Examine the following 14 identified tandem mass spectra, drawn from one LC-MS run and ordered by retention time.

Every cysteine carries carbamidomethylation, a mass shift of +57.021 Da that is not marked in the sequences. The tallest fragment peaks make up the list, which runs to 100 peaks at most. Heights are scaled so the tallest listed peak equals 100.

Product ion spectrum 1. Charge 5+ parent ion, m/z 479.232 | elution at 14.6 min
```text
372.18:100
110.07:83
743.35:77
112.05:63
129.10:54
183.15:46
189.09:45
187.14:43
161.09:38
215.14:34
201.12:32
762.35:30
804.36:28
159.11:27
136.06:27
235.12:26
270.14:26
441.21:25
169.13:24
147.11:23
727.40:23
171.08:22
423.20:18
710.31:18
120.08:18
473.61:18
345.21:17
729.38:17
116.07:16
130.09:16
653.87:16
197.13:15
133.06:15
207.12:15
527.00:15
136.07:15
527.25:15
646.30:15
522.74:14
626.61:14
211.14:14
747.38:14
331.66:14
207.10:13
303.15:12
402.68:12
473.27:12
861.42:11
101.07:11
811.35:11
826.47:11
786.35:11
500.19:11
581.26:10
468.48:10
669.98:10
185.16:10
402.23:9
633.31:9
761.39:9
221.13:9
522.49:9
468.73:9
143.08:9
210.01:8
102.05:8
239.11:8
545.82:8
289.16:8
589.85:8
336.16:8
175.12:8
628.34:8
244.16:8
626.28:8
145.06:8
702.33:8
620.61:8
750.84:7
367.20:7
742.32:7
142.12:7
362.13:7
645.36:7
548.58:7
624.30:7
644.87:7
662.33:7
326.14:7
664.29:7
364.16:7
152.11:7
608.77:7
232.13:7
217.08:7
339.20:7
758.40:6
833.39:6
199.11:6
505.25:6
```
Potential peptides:
1. TSVPIQEHGVQSSTHPEHPHTS - 90%
Bond coverage: 8 of 21
Peaks accounted for:
mz,ion
101.07,immonium Q
102.05,immonium E
110.07,immonium H
161.09,a2
171.08,b2-H2O
189.09,b2
207.10,y2
270.14,b3-H2O
326.14,y3-H2O
336.16,internal-THP
339.20,internal-PIQ
364.16,internal-HPE
367.20,b4-H2O
402.68,y7++
423.20,y4-H2O
441.21,y4
608.77,y11++
662.33,internal-PIQEHG
664.29,y12-NH3++
669.98,y18+++
702.33,y19+++
742.32,y14-NH3++
750.84,y14++
786.35,y7-H2O
804.36,y7

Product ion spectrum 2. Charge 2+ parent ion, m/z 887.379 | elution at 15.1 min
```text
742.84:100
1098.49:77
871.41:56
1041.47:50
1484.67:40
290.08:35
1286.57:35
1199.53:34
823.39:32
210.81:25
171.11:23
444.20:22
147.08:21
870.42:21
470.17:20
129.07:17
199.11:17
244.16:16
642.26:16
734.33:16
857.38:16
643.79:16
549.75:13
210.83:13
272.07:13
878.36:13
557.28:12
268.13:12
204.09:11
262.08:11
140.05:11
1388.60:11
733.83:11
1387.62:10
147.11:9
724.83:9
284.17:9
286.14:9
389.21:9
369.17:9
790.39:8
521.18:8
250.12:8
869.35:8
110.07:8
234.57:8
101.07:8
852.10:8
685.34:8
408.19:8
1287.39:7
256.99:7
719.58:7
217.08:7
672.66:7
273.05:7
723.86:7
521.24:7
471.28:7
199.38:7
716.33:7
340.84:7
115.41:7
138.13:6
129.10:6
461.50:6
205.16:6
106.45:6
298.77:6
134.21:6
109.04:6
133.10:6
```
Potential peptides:
1. ECPTSTGPSGDQLCHK - 99%
Bond coverage: 12 of 15
Peaks accounted for:
mz,ion
101.07,immonium Q
110.07,immonium H
129.10,y1-H2O
147.11,y1
171.11,internal-PT-CO
199.11,internal-PT
262.08,a2
268.13,internal-PTS-H2O
272.07,b2-H2O
284.17,y2
286.14,internal-PTS
290.08,b2
444.20,y3
470.17,b4-H2O
521.24,y9++
549.75,y10++
557.28,y4
643.79,y12++
685.34,y5
733.83,y14-H2O++
734.33,y14-NH3++
742.84,y14++
857.38,y7
878.36,parent-H2O++
1041.47,y9
1098.49,y10
1199.53,y11
1286.57,y12
1387.62,y13
1484.67,y14

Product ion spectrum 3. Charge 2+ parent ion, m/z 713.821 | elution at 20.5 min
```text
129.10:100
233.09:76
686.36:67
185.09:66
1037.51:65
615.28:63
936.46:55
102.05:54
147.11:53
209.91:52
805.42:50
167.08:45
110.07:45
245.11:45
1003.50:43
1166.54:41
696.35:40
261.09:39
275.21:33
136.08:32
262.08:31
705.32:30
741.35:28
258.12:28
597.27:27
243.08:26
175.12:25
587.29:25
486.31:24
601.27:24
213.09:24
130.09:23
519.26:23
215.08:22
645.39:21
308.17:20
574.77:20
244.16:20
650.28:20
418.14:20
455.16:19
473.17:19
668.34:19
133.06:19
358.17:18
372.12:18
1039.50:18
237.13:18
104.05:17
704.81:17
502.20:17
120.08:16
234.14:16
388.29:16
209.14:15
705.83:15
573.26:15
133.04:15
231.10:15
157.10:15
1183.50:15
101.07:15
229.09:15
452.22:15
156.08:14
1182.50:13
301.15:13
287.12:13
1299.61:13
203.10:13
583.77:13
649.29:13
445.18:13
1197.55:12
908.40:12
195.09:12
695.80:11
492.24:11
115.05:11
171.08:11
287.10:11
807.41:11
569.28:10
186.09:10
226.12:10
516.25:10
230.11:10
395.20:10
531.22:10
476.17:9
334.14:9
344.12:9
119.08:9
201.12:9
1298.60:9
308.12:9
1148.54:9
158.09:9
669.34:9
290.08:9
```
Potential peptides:
1. EMETMCEQLKK - 99%
Bond coverage: 9 of 10
Peaks accounted for:
mz,ion
101.07,immonium Q
102.05,a1
104.05,immonium M
129.10,y1-H2O
130.09,y1-NH3
133.04,immonium C(cam)
147.11,y1
233.09,a2
243.08,b2-H2O
261.09,b2
275.21,y2
372.12,b3-H2O
388.29,y3
418.14,internal-CEQ
473.17,b4-H2O
519.26,y8++
531.22,internal-CEQL
574.77,y9-H2O++
583.77,y9++
645.39,y5
649.29,y10++
704.81,parent-H2O++
805.42,y6
936.46,y7
1037.51,y8
1148.54,y9-H2O
1166.54,y9

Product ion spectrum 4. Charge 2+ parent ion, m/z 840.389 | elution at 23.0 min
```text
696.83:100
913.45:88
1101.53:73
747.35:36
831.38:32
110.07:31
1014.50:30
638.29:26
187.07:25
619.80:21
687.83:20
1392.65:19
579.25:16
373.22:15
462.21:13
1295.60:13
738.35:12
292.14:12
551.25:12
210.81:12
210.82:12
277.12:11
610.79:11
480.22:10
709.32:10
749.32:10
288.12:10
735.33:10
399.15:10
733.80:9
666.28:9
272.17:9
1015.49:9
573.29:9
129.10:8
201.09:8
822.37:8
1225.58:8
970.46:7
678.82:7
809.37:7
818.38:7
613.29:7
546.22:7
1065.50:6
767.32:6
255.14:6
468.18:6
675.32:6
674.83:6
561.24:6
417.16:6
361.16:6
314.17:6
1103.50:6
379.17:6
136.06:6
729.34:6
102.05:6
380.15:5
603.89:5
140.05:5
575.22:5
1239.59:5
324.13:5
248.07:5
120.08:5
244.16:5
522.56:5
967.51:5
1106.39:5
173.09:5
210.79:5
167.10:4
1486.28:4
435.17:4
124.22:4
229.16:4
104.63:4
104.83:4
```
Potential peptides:
1. GETPGHSTPGWAETPR - 99%
Bond coverage: 10 of 15
Peaks accounted for:
mz,ion
102.05,immonium E
110.07,immonium H
173.09,internal-AE-CO
187.07,b2
201.09,internal-AE
255.14,y2-NH3
272.17,y2
288.12,b3
292.14,internal-PGH
373.22,y3
379.17,internal-PGHS
480.22,internal-PGHST
551.25,a6
561.24,b6-H2O
573.29,y5
579.25,b6
610.79,y11-H2O++
619.80,y11++
638.29,a7
666.28,b7
687.83,y13-H2O++
696.83,y13++
738.35,y14-H2O++
747.35,y14++
767.32,b8
831.38,parent-H2O++
913.45,y8
1014.50,y9
1101.53,y10
1295.60,y12
1392.65,y13

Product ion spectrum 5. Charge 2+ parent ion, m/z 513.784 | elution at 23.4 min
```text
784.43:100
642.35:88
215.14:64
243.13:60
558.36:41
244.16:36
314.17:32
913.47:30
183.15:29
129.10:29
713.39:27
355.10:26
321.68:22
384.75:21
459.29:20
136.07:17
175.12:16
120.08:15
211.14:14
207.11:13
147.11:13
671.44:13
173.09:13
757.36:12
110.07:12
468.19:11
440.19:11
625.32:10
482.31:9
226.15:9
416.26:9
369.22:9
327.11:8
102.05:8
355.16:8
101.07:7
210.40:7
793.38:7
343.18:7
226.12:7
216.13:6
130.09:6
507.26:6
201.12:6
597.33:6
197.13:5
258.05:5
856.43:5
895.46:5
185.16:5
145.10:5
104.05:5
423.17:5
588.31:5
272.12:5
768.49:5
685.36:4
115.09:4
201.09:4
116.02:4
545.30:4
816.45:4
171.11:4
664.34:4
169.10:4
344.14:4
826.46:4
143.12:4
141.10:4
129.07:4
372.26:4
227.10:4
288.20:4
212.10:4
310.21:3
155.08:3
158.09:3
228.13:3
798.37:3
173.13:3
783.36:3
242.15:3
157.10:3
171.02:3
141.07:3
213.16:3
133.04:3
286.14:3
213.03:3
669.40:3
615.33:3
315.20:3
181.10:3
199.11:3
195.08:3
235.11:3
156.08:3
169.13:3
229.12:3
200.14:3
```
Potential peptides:
1. IEAAPEQLR - 99%
Bond coverage: 8 of 8
Peaks accounted for:
mz,ion
101.07,immonium Q
102.05,immonium E
141.10,internal-AP-CO
158.09,y1-NH3
169.10,internal-AP
175.12,y1
199.11,internal-PE-CO
201.09,internal-EA
215.14,a2
227.10,internal-PE
242.15,internal-QL
243.13,b2
272.12,internal-EAA
288.20,y2
314.17,b3
321.68,y5++
355.16,internal-PEQ
416.26,y3
545.30,y4
625.32,y5-NH3
642.35,y5
713.39,y6
784.43,y7
895.46,y8-H2O
913.47,y8
Looks chimeric with: TAVCDIPPR (2+), giving b2 173.09, y3 369.22, y4 482.31, y5 597.33, y6 757.36, y7 856.43

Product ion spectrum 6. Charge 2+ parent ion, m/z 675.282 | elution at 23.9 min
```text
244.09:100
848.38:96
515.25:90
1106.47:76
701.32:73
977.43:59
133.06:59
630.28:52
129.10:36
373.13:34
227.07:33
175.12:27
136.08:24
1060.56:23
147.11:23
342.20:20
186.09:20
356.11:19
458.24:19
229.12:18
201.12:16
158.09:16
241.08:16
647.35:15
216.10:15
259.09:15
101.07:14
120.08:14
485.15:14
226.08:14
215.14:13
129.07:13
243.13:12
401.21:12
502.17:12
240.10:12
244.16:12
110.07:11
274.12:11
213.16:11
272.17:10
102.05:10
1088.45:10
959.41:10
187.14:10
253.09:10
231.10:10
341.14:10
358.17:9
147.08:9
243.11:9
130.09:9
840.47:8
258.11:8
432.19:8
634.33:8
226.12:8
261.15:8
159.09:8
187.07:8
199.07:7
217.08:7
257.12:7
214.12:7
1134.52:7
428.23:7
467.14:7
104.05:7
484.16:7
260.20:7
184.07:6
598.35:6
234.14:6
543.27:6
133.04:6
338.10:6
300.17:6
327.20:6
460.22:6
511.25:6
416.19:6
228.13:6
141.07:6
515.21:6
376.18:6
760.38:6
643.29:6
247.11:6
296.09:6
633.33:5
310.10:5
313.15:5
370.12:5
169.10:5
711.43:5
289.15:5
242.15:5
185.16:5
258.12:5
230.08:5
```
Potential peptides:
1. DQEEFADGGPER - 99%
Bond coverage: 9 of 11
Peaks accounted for:
mz,ion
101.07,immonium Q
102.05,immonium E
120.08,immonium F
158.09,y1-NH3
175.12,y1
187.07,internal-AD
216.10,a2
226.08,b2-H2O
227.07,b2-NH3
230.08,internal-DGG
231.10,internal-EE-CO
240.10,internal-QE-H2O
241.08,internal-EE-H2O
244.09,b2
258.11,internal-QE
259.09,internal-EE
341.14,internal-GGPE
356.11,b3-NH3
373.13,b3
401.21,y3
458.24,y4
484.16,b4-H2O
485.15,b4-NH3
502.17,b4
515.25,y5
630.28,y6
701.32,y7
848.38,y8
959.41,y9-H2O
977.43,y9
1088.45,y10-H2O
1106.47,y10

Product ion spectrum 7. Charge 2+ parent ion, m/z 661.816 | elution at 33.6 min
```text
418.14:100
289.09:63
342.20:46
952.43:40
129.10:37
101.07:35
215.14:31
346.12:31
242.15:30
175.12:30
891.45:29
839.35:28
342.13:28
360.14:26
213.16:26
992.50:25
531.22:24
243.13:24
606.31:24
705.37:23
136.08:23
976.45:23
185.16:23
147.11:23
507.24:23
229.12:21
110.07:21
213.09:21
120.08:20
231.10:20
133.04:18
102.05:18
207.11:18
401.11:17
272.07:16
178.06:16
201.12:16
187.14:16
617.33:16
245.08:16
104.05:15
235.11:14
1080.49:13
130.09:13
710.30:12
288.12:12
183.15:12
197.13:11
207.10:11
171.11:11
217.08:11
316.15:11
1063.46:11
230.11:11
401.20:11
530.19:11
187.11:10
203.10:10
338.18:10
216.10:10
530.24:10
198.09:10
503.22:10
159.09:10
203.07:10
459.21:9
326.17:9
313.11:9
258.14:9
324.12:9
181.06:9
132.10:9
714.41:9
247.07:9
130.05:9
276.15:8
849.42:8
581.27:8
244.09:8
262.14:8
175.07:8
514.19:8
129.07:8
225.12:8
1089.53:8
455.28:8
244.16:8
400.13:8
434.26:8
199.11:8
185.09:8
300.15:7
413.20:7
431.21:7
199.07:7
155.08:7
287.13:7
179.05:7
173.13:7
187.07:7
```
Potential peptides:
1. DSQTWVVSSADK - 90%
Bond coverage: 8 of 11
Peaks accounted for:
mz,ion
101.07,immonium Q
129.10,y1-H2O
130.09,y1-NH3
147.11,y1
159.09,immonium W
175.07,a2
203.07,b2
262.14,y2
313.11,b3-H2O
316.15,y3-NH3
507.24,y5
606.31,y6
705.37,y7
891.45,y8
992.50,y9

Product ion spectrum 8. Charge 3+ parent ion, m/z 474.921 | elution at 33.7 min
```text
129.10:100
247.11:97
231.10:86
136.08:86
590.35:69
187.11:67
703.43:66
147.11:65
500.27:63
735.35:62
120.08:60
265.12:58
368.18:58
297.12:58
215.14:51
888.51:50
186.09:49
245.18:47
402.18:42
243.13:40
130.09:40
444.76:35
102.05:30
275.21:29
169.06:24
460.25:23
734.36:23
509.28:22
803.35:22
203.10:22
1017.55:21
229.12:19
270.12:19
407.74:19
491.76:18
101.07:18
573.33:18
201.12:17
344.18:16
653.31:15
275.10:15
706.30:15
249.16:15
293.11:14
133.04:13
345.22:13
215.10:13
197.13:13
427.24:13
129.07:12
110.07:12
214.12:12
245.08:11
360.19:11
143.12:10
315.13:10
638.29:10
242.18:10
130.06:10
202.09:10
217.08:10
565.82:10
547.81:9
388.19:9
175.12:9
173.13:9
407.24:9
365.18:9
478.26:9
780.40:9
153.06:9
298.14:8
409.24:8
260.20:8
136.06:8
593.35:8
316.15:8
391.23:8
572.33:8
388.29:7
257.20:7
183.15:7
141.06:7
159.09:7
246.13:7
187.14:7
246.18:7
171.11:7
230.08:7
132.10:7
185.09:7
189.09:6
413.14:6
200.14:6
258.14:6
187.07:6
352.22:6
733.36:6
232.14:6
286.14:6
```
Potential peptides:
1. EYIEGQLDSLKK - 99%
Bond coverage: 8 of 11
Peaks accounted for:
mz,ion
101.07,immonium Q
102.05,a1
129.10,y1-H2O
130.09,y1-NH3
136.08,immonium Y
147.11,y1
257.20,y2-H2O
265.12,a2
275.10,b2-H2O
275.21,y2
293.11,b2
297.12,internal-EGQ-H2O
298.14,internal-LDS-H2O
315.13,internal-EGQ
316.15,internal-LDS
352.22,y6++
388.19,b3-H2O
388.29,y3
407.24,y7-H2O++
407.74,y7-NH3++
444.76,y8++
500.27,y9-H2O++
509.28,y9++
565.82,y10++
572.33,y5-H2O
590.35,y5
703.43,y6
888.51,y8
1017.55,y9

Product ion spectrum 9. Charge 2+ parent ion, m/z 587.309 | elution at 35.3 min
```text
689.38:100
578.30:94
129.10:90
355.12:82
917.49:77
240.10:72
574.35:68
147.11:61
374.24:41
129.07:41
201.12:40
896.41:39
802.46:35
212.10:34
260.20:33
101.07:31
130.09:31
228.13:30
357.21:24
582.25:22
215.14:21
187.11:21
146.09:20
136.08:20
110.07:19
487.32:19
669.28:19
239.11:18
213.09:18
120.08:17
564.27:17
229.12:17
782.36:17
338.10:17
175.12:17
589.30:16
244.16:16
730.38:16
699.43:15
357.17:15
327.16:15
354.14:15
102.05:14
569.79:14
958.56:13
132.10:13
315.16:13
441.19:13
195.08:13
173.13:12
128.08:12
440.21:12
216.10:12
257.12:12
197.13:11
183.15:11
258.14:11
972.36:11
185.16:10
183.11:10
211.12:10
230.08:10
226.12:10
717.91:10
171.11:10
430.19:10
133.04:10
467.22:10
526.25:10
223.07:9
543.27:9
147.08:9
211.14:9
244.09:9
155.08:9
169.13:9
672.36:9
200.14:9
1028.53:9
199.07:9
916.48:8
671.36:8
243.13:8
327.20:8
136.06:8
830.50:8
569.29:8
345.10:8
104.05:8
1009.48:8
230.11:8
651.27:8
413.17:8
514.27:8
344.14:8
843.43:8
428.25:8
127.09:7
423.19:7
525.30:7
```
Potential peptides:
1. QQDLDSLNLK - 99%
Bond coverage: 8 of 9
Peaks accounted for:
mz,ion
101.07,a1
129.10,y1-H2O
130.09,y1-NH3
147.11,y1
173.13,internal-SL-CO
183.11,internal-SL-H2O
200.14,internal-LN-CO
201.12,internal-SL
216.10,internal-QD-CO
228.13,internal-LN
229.12,internal-DL
239.11,b2-H2O
240.10,b2-NH3
244.09,internal-QD
257.12,b2
260.20,y2
315.16,internal-SLN
344.14,internal-DLD
354.14,b3-H2O
355.12,b3-NH3
357.17,internal-QDL
357.21,y3-NH3
374.24,y3
428.25,internal-SLNL
430.19,internal-DSLN
467.22,b4-H2O
487.32,y4
514.27,y9-H2O++
574.35,y5
578.30,parent-H2O++
582.25,b5-H2O
669.28,b6-H2O
671.36,y6-H2O
672.36,y6-NH3
689.38,y6
782.36,b7-H2O
802.46,y7
896.41,b8-H2O
917.49,y8
1009.48,b9-H2O
1028.53,y9-NH3

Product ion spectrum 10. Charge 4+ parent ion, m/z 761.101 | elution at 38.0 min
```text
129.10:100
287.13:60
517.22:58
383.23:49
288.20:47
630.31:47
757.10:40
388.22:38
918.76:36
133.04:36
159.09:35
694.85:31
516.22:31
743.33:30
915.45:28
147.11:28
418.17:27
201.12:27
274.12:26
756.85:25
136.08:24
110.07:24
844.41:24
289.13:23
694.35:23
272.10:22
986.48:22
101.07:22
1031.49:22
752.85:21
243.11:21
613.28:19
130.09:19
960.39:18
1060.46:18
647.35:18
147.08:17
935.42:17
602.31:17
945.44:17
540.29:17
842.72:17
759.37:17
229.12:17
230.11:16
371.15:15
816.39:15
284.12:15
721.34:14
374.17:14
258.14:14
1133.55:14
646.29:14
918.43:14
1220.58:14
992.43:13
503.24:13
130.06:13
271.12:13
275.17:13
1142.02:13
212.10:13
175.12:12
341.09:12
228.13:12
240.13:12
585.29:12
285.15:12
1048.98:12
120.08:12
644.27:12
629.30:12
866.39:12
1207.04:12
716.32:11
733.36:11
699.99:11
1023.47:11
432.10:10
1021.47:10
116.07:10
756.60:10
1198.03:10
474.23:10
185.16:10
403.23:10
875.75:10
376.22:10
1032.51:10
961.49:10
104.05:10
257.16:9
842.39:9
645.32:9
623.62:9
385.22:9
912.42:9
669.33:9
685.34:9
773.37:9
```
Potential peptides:
1. CKEVIEWLDHNQTAEKDEFEHQQK - 90%
Bond coverage: 16 of 23
Peaks accounted for:
mz,ion
101.07,immonium Q
110.07,immonium H
120.08,immonium F
129.10,y1-H2O
130.09,y1-NH3
133.04,a1
147.11,y1
159.09,immonium W
257.16,y2-H2O
258.14,y2-NH3
271.12,b2-H2O
272.10,b2-NH3
275.17,y2
289.13,b2
385.22,y3-H2O
403.23,y3
418.17,b3
540.29,y4
623.62,y15+++
669.33,y5
756.60,parent-H2O++++
756.85,parent-NH3++++
757.10,parent-NH3++++ iso1
759.37,b6
816.39,y6
842.39,y20+++
842.72,y20+++ iso1
866.39,y14++
918.43,y22+++
918.76,y22+++ iso1
945.44,b7
992.43,y16++
1048.98,b17++
1060.46,y8
1142.02,y18++
1198.03,y19-NH3++

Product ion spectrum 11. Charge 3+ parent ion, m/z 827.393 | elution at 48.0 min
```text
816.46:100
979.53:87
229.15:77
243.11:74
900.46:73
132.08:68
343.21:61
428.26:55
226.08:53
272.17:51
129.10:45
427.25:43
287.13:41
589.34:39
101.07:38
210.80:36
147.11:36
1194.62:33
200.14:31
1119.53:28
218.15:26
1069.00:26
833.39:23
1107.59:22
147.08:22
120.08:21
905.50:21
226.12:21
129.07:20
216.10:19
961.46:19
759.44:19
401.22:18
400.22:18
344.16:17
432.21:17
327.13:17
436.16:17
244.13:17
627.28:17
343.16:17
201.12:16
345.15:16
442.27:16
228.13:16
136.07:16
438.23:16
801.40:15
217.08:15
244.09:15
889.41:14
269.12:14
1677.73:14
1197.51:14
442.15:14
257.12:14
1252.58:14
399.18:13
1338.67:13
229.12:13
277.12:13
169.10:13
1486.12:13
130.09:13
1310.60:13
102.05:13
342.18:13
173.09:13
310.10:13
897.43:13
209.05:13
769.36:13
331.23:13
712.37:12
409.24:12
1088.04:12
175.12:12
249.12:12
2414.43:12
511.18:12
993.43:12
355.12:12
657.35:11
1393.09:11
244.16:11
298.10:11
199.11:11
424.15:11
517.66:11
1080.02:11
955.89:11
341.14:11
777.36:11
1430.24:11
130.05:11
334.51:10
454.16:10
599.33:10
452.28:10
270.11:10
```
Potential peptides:
1. NQTSQQQLDDM[Oxidation]FKPVEDEIAK - 99%
Bond coverage: 10 of 20
Peaks accounted for:
mz,ion
101.07,immonium Q
102.05,immonium E
120.08,immonium F
129.10,y1-H2O
130.09,y1-NH3
147.11,y1
200.14,y2-H2O
201.12,y2-NH3
218.15,y2
226.08,b2-NH3
243.11,b2
327.13,b3-NH3
331.23,y3
344.16,b3
833.39,y14++
897.43,y15++
900.46,y8
961.46,y16++
1069.00,y18++
1119.53,y19++
1677.73,b14

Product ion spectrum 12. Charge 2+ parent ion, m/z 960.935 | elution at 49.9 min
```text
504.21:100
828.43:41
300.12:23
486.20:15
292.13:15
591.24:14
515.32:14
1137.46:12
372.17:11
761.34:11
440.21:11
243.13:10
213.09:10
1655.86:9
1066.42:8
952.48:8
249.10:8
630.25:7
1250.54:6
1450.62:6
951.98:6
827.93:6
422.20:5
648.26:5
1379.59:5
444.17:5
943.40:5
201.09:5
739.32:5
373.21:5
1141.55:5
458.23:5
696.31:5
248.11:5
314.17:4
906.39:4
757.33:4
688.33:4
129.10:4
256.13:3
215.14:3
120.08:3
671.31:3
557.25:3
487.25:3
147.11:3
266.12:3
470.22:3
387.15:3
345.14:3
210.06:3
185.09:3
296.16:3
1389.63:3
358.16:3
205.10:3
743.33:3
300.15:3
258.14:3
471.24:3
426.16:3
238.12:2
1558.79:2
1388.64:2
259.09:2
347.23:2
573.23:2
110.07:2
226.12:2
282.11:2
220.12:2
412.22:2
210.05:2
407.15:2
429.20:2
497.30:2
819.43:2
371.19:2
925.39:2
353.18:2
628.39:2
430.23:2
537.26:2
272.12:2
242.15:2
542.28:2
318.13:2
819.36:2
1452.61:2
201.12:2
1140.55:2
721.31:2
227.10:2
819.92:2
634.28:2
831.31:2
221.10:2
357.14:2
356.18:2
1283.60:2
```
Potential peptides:
1. LEEVAELACSMSNNPEK - 99%
Bond coverage: 13 of 16
Peaks accounted for:
mz,ion
129.10,y1-H2O
147.11,y1
215.14,a2
243.13,b2
258.14,y2-H2O
356.18,y3-NH3
372.17,b3
373.21,y3
470.22,y4-NH3
471.24,b4
487.25,y4
542.28,b5
671.31,b6
688.33,y6
819.36,y7
906.39,y8
1066.42,y9
1137.46,y10
1250.54,y11
1379.59,y12
1450.62,y13

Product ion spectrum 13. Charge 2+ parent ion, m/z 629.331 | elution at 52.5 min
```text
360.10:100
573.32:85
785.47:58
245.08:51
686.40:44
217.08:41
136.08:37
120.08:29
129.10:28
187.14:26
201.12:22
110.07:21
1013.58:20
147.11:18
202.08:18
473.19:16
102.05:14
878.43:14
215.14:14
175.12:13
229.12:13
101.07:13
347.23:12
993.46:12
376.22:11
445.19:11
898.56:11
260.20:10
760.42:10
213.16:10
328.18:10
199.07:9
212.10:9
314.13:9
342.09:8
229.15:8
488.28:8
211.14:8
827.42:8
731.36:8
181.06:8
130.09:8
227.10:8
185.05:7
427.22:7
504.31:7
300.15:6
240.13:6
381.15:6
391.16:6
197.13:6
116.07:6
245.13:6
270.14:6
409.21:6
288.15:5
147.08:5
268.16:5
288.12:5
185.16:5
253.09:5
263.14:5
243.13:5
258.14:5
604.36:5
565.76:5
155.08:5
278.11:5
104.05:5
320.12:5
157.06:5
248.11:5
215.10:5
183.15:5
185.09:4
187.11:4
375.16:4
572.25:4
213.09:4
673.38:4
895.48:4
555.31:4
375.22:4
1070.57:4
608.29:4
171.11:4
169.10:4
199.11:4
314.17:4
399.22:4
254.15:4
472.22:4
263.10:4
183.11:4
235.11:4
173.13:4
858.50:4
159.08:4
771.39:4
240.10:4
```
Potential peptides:
1. DEDIVLPESLK - 99%
Bond coverage: 8 of 10
Peaks accounted for:
mz,ion
102.05,immonium E
129.10,y1-H2O
130.09,y1-NH3
147.11,y1
173.13,internal-SL-CO
183.11,internal-SL-H2O
183.15,internal-LP-CO
185.16,internal-IV-CO
199.11,internal-PE-CO
201.12,internal-SL
211.14,internal-LP
213.16,internal-IV
217.08,a2
227.10,internal-PE
229.12,internal-DI
245.08,b2
260.20,y2
314.13,internal-PES
328.18,internal-DIV
342.09,b3-H2O
347.23,y3
360.10,b3
427.22,internal-LPES
445.19,a4
473.19,b4
555.31,y5-H2O
572.25,b5
573.32,y5
686.40,y6
785.47,y7
898.56,y8
1013.58,y9

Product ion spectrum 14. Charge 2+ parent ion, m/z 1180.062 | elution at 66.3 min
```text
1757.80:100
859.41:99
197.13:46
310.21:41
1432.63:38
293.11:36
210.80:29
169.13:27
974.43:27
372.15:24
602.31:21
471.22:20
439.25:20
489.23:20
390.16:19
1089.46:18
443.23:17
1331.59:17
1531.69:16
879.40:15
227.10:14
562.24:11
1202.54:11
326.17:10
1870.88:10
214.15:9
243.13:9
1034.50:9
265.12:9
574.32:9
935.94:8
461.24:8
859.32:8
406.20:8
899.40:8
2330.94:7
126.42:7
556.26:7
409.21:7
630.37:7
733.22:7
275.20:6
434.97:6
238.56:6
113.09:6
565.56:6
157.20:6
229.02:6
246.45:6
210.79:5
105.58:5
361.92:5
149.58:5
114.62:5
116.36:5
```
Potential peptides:
1. EYPVLPEVTEIDDPTVEEER - 99%
Bond coverage: 11 of 19
Peaks accounted for:
mz,ion
169.13,internal-PV-CO
197.13,internal-PV
227.10,internal-PE
243.13,internal-EI
265.12,a2
293.11,b2
310.21,internal-PVL
326.17,internal-PEV
372.15,b3-H2O
390.16,b3
439.25,internal-VLPE
461.24,a4
471.22,b4-H2O
489.23,b4
556.26,internal-PEVTE
562.24,y4
574.32,a5
602.31,b5
859.41,y7
879.40,y15++
935.94,y16++
974.43,y8
1089.46,y9
1202.54,y10
1331.59,y11
1432.63,y12
1757.80,y15
1870.88,y16

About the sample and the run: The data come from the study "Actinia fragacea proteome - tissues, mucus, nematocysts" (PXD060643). Sample organism: Actinia fragacea. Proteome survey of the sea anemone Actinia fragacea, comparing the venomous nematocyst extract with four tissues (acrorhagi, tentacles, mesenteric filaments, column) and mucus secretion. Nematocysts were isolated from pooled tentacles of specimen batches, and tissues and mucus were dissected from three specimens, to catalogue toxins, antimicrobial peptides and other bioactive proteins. SDT lysis with sonication (tissues homogenised), FASP with trypsin digestion, C18 desalting; nano-LC-MS/MS on PepMap C18 column, Q Exactive HF, positive mode, data-dependent top-15 acquisition. Experimental condition: extract: SDT buffer protein extract, trypsin digest. Proteolytic enzyme: trypsin. Instrument used: Q Exactive HF.